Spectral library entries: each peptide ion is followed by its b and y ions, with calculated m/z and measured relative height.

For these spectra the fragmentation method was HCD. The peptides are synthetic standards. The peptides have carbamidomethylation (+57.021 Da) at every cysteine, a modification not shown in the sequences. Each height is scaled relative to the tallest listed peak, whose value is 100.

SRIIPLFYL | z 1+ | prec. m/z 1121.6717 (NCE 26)
652.370 ... 100 <y5>,
990.577 ... 32 <b8>,
470.309 ... 31 <b4>,
827.514 ... 23 <b7>,
680.445 ... 14 <b6>,
244.140 ... 10 <b2>

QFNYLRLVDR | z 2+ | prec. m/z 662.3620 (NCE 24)
175.119 ... 100 <y1>,
1149.605 ... 90 <b9>,
502.298 ... 7 <y4>,
290.146 ... 5 <y2>,
389.214 ... 4 <y3>,
276.134 ... 3 <b2>,
822.426 ... 3 <b6>,
524.799 ... 2 <y8(2+)>,
598.333 ... 2 <y9(2+)>,
467.777 ... 2 <y7(2+)>

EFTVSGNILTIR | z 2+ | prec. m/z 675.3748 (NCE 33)
873.515 ... 100 <y8>,
786.483 ... 35 <y7>,
972.584 ... 24 <y9>,
1073.631 ... 24 <y10>,
277.118 ... 14 <b2>,
502.335 ... 13 <y4>,
389.251 ... 13 <y3>,
378.166 ... 10 <b3>,
175.119 ... 8 <y1>,
729.462 ... 6 <y6>,
615.419 ... 6 <y5>,
288.203 ... 4 <y2>,
848.415 ... 1 <b8>,
477.234 ... 1 <b4>,
564.266 ... 1 <b5>,
486.795 ... 1 <y9(2+)>,
1220.700 ... 1 <y11>,
437.261 ... 1 <y8(2+)>,
735.331 ... 1 <b7>

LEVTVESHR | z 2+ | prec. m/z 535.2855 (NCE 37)
728.369 ... 100 <y6>,
243.134 ... 98 <b2>,
827.437 ... 81 <y7>,
528.253 ... 49 <y4>,
627.321 ... 47 <y5>,
399.210 ... 31 <y3>,
175.119 ... 27 <y1>,
956.480 ... 19 <y8>,
364.688 ... 7 <y6(2+)>,
342.202 ... 5 <b3>,
312.178 ... 5 <y2>,
314.164 ... 4 <y5(2+)>,
414.222 ... 3 <y7(2+)>,
443.250 ... 3 <b4>,
264.630 ... 1 <y4(2+)>,
478.743 ... 1 <y8(2+)>

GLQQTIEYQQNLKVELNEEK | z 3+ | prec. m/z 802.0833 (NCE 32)
882.444 ... 100 <y14(2+)>,
989.510 ... 91 <y16(2+)>,
817.923 ... 69 <y13(2+)>,
938.986 ... 56 <y15(2+)>,
761.368 ... 42 <y6>,
299.171 ... 42 <b3>,
171.113 ... 39 <b2>,
860.436 ... 38 <y7>,
1053.539 ... 32 <y17(2+)>,
988.531 ... 31 <y8>,
276.155 ... 29 <y2>,
632.325 ... 29 <y5>,
736.391 ... 23 <y12(2+)>,
519.241 ... 22 <y4>,
147.113 ... 17 <y1>,
528.278 ... 16 <b5>,
1215.658 ... 16 <y10>,
1343.717 ... 13 <y11>,
427.230 ... 12 <b4>,
770.404 ... 11 <b7>,
1117.569 ... 10 <y18(2+)>,
672.362 ... 10 <y11(2+)>,
405.198 ... 10 <y3>,
608.333 ... 7 <y10(2+)>,
494.769 ... 3 <y8(2+)>,
641.362 ... 3 <b6>,
1471.775 ... 3 <y12>,
1634.838 ... 3 <y13>,
551.311 ... 2 <y9(2+)>

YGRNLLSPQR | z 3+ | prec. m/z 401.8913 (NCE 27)
487.262 ... 100 <y4>,
400.230 ... 65 <y3>,
604.320 ... 39 <b5>,
520.802 ... 24 <y9(2+)>,
200.619 ... 19 <y3(2+)>,
175.119 ... 13 <y1>,
491.236 ... 10 <b4>,
600.346 ... 10 <y5>,
717.404 ... 10 <b6>,
302.664 ... 7 <b5(2+)>,
244.135 ... 7 <y4(2+)>,
402.722 ... 6 <b7(2+)>,
303.178 ... 5 <y2>,
804.436 ... 3 <b7>,
359.206 ... 3 <b6(2+)>,
492.291 ... 2 <y8(2+)>,
377.193 ... 1 <b3>,
246.122 ... 1 <b4(2+)>

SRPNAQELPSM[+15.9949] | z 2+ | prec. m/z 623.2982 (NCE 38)
783.374 ... 100 <b7>,
350.138 ... 83 <y3>,
253.085 ... 56 <y2>,
166.053 ... 42 <y1>,
896.458 ... 37 <b8>,
654.332 ... 11 <b6>,
244.140 ... 9 <b2>,
526.273 ... 6 <b5>,
463.222 ... 4 <y4>,
392.191 ... 4 <b7(2+)>,
455.236 ... 4 <b4>,
327.670 ... 3 <b6(2+)>,
1080.543 ... 2 <b10>,
263.640 ... 2 <b5(2+)>,
448.733 ... 1 <b8(2+)>

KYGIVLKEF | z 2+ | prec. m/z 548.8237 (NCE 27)
466.284 ... 100 <b8(2+)>,
968.545 ... 87 <y8>,
805.482 ... 74 <y7>,
674.424 ... 74 <b6>,
802.519 ... 65 <b7>,
423.224 ... 46 <y3>,
536.308 ... 34 <y4>,
561.340 ... 34 <b5>,
635.376 ... 34 <y5>,
166.086 ... 29 <y1>,
292.166 ... 26 <b2>,
462.271 ... 20 <b4>,
295.129 ... 20 <y2>,
931.561 ... 12 <b8>,
748.460 ... 5 <y6>,
349.187 ... 3 <b3>,
401.763 ... 3 <b7(2+)>

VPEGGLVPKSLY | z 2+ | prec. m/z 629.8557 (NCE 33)
607.345 ... 100 <y5>,
580.322 ... 72 <y11(2+)>,
553.298 ... 51 <b6>,
652.366 ... 29 <b7>,
933.540 ... 24 <y9>,
1062.583 ... 18 <y10>,
197.128 ... 16 <b2>,
706.413 ... 14 <y6>,
182.081 ... 13 <y1>,
326.171 ... 8 <b3>,
295.165 ... 8 <y2>,
1159.636 ... 5 <y11>,
510.292 ... 5 <y4>,
482.777 ... 5 <b10(2+)>,
876.519 ... 4 <y8>,
964.546 ... 3 <b10>,
383.193 ... 3 <b4>,
877.514 ... 3 <b9>,
382.197 ... 3 <y3>,
539.319 ... 2 <b11(2+)>,
440.214 ... 2 <b5>,
819.497 ... 2 <y7>,
1077.630 ... 1 <b11>,
467.274 ... 1 <y9(2+)>,
749.419 ... 1 <b8>,
439.261 ... 1 <b9(2+)>

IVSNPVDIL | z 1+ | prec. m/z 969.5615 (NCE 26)
556.334 ... 100 <y5>,
725.383 ... 77 <b7>,
838.467 ... 48 <b8>,
414.235 ... 19 <b4>,
610.356 ... 18 <b6>,
511.287 ... 14 <b5>,
670.377 ... 11 <y6>,
213.160 ... 9 <b2>,
757.409 ... 5 <y7>,
360.213 ... 3 <y3>,
300.192 ... 2 <b3>

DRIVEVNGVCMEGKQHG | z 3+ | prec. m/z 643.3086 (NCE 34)
883.463 ... 100 <b8>,
613.330 ... 83 <b5>,
213.098 ... 53 <y2>,
712.399 ... 52 <b6>,
946.387 ... 49 <y8>,
526.273 ... 49 <y5>,
473.697 ... 40 <y8(2+)>,
655.316 ... 40 <y6>,
786.356 ... 39 <y7>,
442.235 ... 37 <b8(2+)>,
484.288 ... 32 <b4>,
982.532 ... 26 <b9>,
469.252 ... 21 <y4>,
637.305 ... 19 <b11(2+)>,
341.157 ... 18 <y3>,
826.442 ... 17 <b7>,
307.169 ... 8 <b5(2+)>,
551.742 ... 8 <y10(2+)>,
413.725 ... 7 <b7(2+)>,
272.135 ... 7 <b2>,
1142.562 ... 6 <b10>,
385.219 ... 6 <b3>,
393.682 ... 6 <y7(2+)>,
1102.477 ... 5 <y10>,
523.231 ... 5 <y9(2+)>,
263.640 ... 3 <y5(2+)>,
491.769 ... 2 <b9(2+)>

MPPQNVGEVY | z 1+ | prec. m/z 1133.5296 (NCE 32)
1002.489 ... 100 <y9>,
667.323 ... 53 <b6>,
853.387 ... 24 <b8>,
905.436 ... 24 <y8>,
952.456 ... 23 <b9>,
568.255 ... 23 <b5>,
229.101 ... 21 <b2>,
724.345 ... 17 <b7>,
326.153 ... 17 <b3>,
454.212 ... 14 <b4>,
281.150 ... 3 <y2>

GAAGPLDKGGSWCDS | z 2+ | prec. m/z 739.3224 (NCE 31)
381.107 ... 100 <y3>,
1221.521 ... 61 <y11>,
611.264 ... 55 <y11(2+)>,
1011.384 ... 55 <y9>,
1097.537 ... 47 <b12>,
221.077 ... 41 <y2>,
257.124 ... 38 <b4>,
911.458 ... 38 <b11>,
129.066 ... 36 <b2>,
200.103 ... 29 <b3>,
1278.542 ... 28 <y12>,
896.357 ... 27 <y8>,
639.775 ... 25 <y12(2+)>,
824.426 ... 18 <b10>,
1124.468 ... 18 <y10>,
467.261 ... 16 <b6>,
582.288 ... 14 <b7>,
567.187 ... 12 <y4>,
1257.568 ... 10 <b13>,
106.050 ... 8 <y1>,
710.383 ... 8 <b8>,
768.262 ... 8 <y7>,
767.405 ... 7 <b9>,
354.177 ... 7 <b5>,
675.293 ... 6 <y13(2+)>,
1349.579 ... 6 <y13>,
549.272 ... 6 <b12(2+)>,
629.288 ... 5 <b13(2+)>,
686.801 ... 5 <b14(2+)>,
654.219 ... 1 <y5>,
711.240 ... 1 <y6>